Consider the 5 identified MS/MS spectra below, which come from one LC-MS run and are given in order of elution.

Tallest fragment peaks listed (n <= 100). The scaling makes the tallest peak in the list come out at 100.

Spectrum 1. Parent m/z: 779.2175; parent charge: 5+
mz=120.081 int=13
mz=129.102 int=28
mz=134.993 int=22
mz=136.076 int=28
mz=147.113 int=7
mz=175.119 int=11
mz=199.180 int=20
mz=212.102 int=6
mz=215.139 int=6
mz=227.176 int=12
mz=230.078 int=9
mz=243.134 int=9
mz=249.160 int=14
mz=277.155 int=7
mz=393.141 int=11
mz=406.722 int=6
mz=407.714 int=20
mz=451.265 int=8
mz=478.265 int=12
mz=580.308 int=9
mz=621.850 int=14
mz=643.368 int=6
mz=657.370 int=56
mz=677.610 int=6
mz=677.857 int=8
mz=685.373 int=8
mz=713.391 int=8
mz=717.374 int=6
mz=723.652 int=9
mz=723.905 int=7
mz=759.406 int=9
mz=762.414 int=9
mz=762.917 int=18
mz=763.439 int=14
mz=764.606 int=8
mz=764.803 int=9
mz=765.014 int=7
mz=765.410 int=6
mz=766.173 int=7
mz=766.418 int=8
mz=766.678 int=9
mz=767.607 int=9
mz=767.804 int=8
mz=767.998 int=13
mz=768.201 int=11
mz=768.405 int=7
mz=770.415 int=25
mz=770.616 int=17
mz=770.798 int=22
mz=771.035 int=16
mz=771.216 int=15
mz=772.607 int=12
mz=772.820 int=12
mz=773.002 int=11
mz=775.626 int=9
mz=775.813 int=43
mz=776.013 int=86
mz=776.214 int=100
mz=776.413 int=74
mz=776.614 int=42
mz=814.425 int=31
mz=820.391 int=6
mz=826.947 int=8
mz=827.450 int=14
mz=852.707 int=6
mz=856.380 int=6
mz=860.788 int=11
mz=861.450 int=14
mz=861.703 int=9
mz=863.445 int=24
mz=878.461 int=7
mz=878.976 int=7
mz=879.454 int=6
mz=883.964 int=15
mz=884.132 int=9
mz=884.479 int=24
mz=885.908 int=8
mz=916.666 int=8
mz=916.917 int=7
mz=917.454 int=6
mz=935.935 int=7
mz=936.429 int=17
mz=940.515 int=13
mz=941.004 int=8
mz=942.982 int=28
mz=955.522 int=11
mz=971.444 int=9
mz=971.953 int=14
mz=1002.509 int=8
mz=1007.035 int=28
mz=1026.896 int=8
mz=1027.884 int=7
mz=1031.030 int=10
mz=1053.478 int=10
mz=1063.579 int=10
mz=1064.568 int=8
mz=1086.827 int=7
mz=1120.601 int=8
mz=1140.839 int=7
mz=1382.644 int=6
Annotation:
175.119  y1 +R
451.265  y3 +LY
580.308  y4 +E
717.374  y5 +H
814.425  y6 +P
407.714  y6++
1002.509  y8 +ST
878.461  y15++
942.982  y16++ +E
1007.035  y17++ +K
1063.579  y18++ +L
1120.601  y19++ +N
884.132  y23+++
765.014  y33^5
406.722  b7++
621.850  b11++
657.370  b12++ +A
762.917  b14++ +PN
826.947  b15++ +Q
883.964  b16++ +N
940.515  b17++ +L
1026.896  b28+++
775.626  precursor-H2O^5
775.813  precursor-NH3^5
120.081  immonium F
136.076  immonium Y
776.013  precursor-NH3^5 isotope
776.214  precursor-NH3^5 2nd isotope
776.413  precursor-NH3^5 3rd isotope
827.450  b15++ isotope
First choice: AREEGIRLFAVAPNQNLKEQGLRDIASTPHELYR (confidence 0.90)
Theoretical neutral mass: 3891.0504 Da
Backbone bonds with an ion: 16 of 33
From protein: Collagen alpha-2(VI) chain (COL6A2, P12110)
Organism: Homo sapiens
Order not fixed by the main ion series: R2-R7, L8-V11, P13-N14, Q20-A26, S27-T28, L32-Y33

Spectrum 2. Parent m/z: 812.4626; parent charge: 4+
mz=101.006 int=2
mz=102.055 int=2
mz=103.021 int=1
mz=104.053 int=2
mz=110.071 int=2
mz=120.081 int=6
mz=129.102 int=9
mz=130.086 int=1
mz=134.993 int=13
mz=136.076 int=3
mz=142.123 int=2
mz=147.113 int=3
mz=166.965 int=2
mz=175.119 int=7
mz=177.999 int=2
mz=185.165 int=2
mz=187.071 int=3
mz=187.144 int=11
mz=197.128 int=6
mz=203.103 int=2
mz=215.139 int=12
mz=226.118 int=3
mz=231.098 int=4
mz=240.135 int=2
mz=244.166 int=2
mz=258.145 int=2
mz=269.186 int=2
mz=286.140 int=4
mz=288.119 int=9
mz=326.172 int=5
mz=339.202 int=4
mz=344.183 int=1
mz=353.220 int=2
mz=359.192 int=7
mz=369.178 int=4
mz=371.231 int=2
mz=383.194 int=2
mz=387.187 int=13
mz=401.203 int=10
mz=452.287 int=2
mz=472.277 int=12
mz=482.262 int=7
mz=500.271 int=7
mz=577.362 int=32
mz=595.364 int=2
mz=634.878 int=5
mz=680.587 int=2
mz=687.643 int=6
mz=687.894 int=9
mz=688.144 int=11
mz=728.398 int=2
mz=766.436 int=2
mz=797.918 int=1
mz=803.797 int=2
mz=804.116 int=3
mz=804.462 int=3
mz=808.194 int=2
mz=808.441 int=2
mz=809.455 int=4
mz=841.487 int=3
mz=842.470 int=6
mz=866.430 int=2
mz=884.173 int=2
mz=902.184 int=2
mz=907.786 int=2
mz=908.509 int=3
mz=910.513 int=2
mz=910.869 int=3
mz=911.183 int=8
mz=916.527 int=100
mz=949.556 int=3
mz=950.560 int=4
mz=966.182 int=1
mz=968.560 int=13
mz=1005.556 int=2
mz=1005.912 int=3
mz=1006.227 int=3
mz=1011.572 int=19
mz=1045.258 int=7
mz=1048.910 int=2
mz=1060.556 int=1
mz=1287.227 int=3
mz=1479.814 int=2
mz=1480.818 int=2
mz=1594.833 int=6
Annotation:
175.119  y1 +R
577.362  y10++
634.878  y11++ +D
842.470  y15++
728.398  y20+++
803.797  y22+++ +LI
841.487  y23+++ +L
884.173  y24+++ +Q
916.527  y25+++ +P
949.556  y26+++ +V
968.560  y27+++ +G
1011.572  y28+++ +E
1045.258  y29+++ +T
215.139  b2 +IT
344.183  b3 +E
401.203  b4 +G
500.271  b5 +V
197.128  b2-H2O
326.172  b3-H2O
383.194  b4-H2O
482.262  b5-H2O
187.144  a2
472.277  a5
808.194  precursor-NH3++++
187.071  internal EG
203.103  internal TE-CO
226.118  internal PQ
231.098  internal TE
286.140  internal EGV
288.119  internal TEG
339.202  internal PQL
387.187  internal TEGV
452.287  internal PQLL
102.055  immonium E
808.441  precursor-NH3++++ isotope
First choice: ITEGVPQLLIVLTADRSGDDVRNPSVVVKR (confidence 0.90)
Theoretical neutral mass: 3245.8096 Da
Backbone bonds with an ion: 13 of 29
From protein: Collagen alpha-3(VI) chain (COL6A3, P12111)
Organism: Homo sapiens
Order not fixed by the main ion series: V11-D15, R16-D19, V21-K29

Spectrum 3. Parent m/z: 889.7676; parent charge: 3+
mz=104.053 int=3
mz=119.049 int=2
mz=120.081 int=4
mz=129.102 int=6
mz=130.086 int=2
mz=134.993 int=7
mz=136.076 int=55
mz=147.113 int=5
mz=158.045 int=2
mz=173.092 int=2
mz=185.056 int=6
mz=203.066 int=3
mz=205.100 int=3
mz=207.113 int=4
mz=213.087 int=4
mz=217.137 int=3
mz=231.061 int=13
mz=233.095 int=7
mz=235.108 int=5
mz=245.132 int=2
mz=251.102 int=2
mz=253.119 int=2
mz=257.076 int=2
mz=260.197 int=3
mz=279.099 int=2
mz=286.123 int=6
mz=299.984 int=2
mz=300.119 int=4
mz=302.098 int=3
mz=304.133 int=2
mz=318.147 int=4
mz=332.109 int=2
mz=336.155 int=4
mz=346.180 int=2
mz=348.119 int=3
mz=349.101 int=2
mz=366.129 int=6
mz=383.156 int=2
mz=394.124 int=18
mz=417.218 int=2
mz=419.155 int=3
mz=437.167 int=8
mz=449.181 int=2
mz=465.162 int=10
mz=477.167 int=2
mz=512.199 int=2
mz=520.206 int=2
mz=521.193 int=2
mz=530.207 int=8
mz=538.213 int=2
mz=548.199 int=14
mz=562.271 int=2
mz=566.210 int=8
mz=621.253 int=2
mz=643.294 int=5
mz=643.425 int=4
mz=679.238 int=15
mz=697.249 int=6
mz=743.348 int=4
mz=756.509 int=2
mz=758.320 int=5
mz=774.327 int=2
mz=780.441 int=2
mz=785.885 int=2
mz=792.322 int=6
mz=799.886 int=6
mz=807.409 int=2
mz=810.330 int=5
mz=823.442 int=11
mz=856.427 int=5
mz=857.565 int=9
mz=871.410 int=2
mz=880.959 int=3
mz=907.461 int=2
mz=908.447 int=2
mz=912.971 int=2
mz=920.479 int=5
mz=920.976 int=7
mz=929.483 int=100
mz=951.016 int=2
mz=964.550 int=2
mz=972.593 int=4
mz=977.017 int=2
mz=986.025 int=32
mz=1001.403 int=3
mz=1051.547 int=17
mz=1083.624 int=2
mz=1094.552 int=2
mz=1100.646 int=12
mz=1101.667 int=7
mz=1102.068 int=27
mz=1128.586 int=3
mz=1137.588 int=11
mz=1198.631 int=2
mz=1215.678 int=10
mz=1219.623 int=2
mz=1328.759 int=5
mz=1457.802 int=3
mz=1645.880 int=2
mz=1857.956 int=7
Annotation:
147.113  y1 +K
260.197  y2 +I
643.425  y5 +NRI
756.509  y6 +I
857.565  y7 +T
972.593  y8 +D
1100.646  y9 +Q
1215.678  y10 +D
1328.759  y11 +I
1457.802  y12 +E
1645.880  y14 +ST
823.442  y14++
880.959  y15++ +D
1857.956  y16 +P
929.483  y16++
986.025  y17++ +L
1051.547  y18++ +M
1102.068  y19++ +T
1137.588  y20++ +A
231.061  b2 +N(deam)D
394.124  b3 +Y
465.162  b4 +A
566.210  b5 +T
697.249  b6 +M
810.330  b7 +L
129.102  y1-H2O
130.086  y1-NH3
1083.624  y9-NH3
920.479  y16-H2O++
920.976  y16-NH3++
977.017  y17-H2O++
1128.586  y20-H2O++
548.199  b5-H2O
679.238  b6-H2O
792.322  b7-H2O
203.066  a2
366.129  a3
437.167  a4
538.213  a5
173.092  internal AT
205.100  internal TM-CO
207.113  internal YA-CO
213.087  internal PD
217.137  internal ML-CO
233.095  internal TM
235.108  internal YA
245.132  internal ML
251.102  internal DY-CO
279.099  internal DY
286.123  internal ATM-H2O
300.119  internal PDS
304.133  internal ATM
318.147  internal YAT-H2O
336.155  internal YAT
346.180  internal TML
417.218  internal ATML
530.207  internal PDSTE
643.294  internal PDSTEI
104.053  immonium M
136.076  immonium Y
First choice: N(deam)DYATMLPDSTEIDQDTINRIIK (confidence 0.99)
Theoretical neutral mass: 2666.2745 Da
Backbone bonds with an ion: 18 of 22
From protein: Collagen alpha-2(VI) chain (COL6A2, P12110)
Organism: Homo sapiens
Order not fixed by the main ion series: N1-D2, S10-T11, N19-I21

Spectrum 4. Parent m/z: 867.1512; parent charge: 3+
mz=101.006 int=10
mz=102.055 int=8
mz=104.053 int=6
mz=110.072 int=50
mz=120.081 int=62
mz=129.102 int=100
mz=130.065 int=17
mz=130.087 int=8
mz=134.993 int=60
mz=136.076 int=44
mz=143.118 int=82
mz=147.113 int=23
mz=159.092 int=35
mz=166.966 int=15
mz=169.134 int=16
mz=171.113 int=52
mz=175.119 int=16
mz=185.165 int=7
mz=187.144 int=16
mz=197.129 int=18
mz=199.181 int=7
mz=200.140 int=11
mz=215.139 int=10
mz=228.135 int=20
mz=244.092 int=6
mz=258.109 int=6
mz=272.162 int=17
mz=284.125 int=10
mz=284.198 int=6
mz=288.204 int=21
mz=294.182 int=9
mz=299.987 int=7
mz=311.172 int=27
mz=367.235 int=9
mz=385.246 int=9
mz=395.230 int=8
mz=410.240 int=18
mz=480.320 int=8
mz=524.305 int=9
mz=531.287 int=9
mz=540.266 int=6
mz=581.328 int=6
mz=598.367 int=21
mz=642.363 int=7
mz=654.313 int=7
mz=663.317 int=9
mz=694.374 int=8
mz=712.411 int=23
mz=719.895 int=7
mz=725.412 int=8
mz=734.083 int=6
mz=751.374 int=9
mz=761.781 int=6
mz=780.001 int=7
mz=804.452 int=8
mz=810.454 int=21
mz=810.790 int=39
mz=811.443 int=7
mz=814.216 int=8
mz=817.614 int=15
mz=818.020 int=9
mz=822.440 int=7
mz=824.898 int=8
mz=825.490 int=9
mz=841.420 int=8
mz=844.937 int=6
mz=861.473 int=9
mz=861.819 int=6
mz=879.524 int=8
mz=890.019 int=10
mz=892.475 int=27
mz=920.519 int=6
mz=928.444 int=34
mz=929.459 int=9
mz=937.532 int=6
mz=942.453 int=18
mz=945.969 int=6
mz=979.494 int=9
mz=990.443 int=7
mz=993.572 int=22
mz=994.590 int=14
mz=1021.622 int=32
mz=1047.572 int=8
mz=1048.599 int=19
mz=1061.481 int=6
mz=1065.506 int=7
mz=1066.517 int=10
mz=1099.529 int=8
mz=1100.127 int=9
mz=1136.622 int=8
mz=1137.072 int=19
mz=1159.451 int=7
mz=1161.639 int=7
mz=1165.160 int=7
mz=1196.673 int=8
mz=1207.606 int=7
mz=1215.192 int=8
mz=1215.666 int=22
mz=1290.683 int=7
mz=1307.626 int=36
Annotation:
147.113  y1 +K
294.182  y2 +F
395.230  y3 +T
822.440  y6 +QWL
524.305  y8++ +PK
1161.639  y9 +N
581.328  y9++
1290.683  y10 +E
879.524  y14++
993.572  y16++ +LD
1100.127  y18++ +NV
1215.192  y20++ +TE
810.454  y20+++
171.113  b2 +GI
272.162  b3 +T
1196.673  b11
129.102  y1-H2O
130.087  y1-NH3
804.452  y6-H2O
143.118  a2
861.473  precursor-NH3+++
102.055  immonium E
120.081  immonium F
159.092  immonium W
810.790  y20+++ isotope
First choice: GITENVLDKILIENPKQWLTFK (confidence 0.99)
Theoretical neutral mass: 2598.4421 Da
Backbone bonds with an ion: 13 of 21
From protein: N-acetyltaurine hydrolase (PTER, Q96BW5)
Organism: Homo sapiens
Order not fixed by the main ion series: G1-I2, N5-V6, L7-D8, K9-L11, P15-K16, Q17-L19

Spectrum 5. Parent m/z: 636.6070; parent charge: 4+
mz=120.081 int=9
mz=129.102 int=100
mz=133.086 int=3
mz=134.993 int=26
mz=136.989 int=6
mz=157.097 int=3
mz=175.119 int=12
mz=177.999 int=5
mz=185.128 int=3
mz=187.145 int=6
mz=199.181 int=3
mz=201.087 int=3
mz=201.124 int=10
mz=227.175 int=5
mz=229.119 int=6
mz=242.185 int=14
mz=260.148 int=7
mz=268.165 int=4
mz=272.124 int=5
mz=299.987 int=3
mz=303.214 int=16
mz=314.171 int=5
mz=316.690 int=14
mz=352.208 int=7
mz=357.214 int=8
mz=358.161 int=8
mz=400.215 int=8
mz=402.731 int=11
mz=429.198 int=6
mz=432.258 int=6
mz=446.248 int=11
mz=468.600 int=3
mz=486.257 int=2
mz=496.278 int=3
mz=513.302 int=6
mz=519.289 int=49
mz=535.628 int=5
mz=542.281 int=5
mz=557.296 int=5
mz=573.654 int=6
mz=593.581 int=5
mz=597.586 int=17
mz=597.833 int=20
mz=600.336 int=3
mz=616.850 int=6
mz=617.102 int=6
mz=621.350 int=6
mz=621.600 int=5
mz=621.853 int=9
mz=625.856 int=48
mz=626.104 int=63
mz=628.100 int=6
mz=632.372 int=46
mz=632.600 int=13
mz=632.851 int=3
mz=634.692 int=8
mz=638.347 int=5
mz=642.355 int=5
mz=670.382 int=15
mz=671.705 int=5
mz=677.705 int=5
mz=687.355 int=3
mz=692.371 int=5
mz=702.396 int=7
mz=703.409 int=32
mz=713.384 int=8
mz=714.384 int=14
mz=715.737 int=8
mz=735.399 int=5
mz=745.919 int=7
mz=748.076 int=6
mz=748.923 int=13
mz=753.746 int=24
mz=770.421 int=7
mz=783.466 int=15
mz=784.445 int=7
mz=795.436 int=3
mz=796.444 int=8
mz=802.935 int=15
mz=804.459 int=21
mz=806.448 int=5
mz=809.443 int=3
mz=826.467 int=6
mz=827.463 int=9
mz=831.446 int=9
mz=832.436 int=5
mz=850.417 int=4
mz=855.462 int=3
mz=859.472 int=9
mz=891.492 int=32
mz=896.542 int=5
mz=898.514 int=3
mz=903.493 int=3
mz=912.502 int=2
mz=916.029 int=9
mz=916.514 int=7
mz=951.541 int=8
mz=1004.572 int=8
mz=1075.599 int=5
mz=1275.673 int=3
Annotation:
175.119  y1 +R
303.214  y2 +K
432.258  y3 +E
519.289  y4 +S
260.148  y4++
632.372  y5 +L
316.690  y5++
703.409  y6 +A
352.208  y6++
804.459  y7 +T
402.731  y7++
891.492  y8 +S
446.248  y8++
1004.572  y9 +L
1075.599  y10 +A
638.347  y12++ +EA
702.396  y13++ +K
468.600  y13+++
745.919  y14++ +S
802.935  y15++ +N
535.628  y15+++
859.472  y16++ +L
916.029  y17++ +L
951.541  y18++ +A
634.692  y18+++
677.705  y19+++ +E
753.746  y21+++ +DL
796.444  y22+++ +K
597.586  y22++++
157.097  b1 +(carb)-L
400.215  b3 +KD
513.302  b4 +L
713.384  b6 +EA
826.467  b7 +L
770.421  b14++
268.165  b2-NH3
496.278  b4-NH3
809.443  b7-NH3
625.856  b11-H2O++
129.102  a1
185.128  internal AL
199.181  internal LL-CO
201.087  internal EA
201.124  internal LS
227.175  internal LL
229.119  internal DL
272.124  internal EAA
314.171  internal LEA
357.214  internal KDL
358.161  internal DLE
429.198  internal DLEA
486.257  internal KDLE
597.833  y22++++ isotope
First choice: (carb)-LKDLEALLNSKEAALSTALSEKR (confidence 0.99)
Theoretical neutral mass: 2542.3966 Da
Backbone bonds with an ion: 21 of 22
From protein: Prelamin-A/C (LMNA, P02545)
Organism: Homo sapiens
Order not fixed by the main ion series: E12-A13

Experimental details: The specimen is from Homo sapiens. Conditions of this sample: run type: fraction series; material: ureter tissue; clinical group: healthy; extract: whole tissue protein extract, OFFGel isoelectric focusing prefractionation, tryptic digest; method: Q Exactive, 120 min reversed-phase gradient, DDA; fraction: OFFGel fraction 6. Proteolytic enzyme: trypsin. Fragmentation was carried out by HCD.